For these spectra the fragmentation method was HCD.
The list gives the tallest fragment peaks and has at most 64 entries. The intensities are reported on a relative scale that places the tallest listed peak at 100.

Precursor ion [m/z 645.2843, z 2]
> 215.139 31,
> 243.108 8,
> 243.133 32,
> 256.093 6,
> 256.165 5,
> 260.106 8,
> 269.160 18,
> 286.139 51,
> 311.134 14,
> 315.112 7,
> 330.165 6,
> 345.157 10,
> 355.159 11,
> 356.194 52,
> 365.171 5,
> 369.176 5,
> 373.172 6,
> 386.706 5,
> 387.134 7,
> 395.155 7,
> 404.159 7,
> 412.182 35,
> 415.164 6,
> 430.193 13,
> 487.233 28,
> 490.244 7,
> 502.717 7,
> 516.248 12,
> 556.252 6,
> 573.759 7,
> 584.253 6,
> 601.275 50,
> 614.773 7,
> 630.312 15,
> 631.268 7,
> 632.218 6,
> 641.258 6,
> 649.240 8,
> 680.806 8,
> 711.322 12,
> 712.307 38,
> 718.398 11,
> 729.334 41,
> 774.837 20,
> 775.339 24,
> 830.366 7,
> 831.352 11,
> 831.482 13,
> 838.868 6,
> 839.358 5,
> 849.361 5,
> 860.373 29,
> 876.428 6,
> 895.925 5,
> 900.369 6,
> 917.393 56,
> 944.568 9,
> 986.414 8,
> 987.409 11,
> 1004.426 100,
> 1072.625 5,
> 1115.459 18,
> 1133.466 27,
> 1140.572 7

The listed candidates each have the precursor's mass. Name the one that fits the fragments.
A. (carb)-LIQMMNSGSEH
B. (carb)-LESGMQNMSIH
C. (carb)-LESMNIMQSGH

It's B: (carb)-LESGMQNMSIH.

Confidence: confident, 99%
Explained peaks: int(QN) (243.108); int(MQ) (260.106); y2 (269.160); b2 (286.139); b3-H2O (355.159); y3 (356.194); y6++ (365.171); b3 (373.172); int(SGMQ) (404.159); b4-H2O (412.182); b4 (430.193); y4 (487.233); y9++ (502.717); y5-NH3 (584.253); y5 (601.275); y6-H2O (711.322); y6-NH3 (712.307); y6 (729.334); y7 (860.373); y8-NH3 (900.369); y8 (917.393); y9-H2O (986.414); y9-NH3 (987.409); y9 (1004.426); y10-H2O (1115.459); y10 (1133.466)